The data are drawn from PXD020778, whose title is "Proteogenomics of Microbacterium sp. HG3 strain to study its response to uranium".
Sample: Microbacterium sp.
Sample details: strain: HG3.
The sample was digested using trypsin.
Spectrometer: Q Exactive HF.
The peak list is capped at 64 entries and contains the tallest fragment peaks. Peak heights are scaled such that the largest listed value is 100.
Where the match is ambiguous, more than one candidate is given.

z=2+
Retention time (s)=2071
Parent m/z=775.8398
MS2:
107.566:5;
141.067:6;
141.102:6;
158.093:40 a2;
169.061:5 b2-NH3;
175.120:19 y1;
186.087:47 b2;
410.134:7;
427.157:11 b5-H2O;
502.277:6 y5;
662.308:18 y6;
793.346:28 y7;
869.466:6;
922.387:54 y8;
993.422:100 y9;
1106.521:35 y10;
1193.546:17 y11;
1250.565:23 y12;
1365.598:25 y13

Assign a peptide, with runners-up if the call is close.
  NADGSIAEMC(cam)GNGVR (0.99)

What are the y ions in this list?
y1, y5, y6, y7, y8, y9, y10, y11, y12 and y13.

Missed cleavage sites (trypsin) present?
It has none.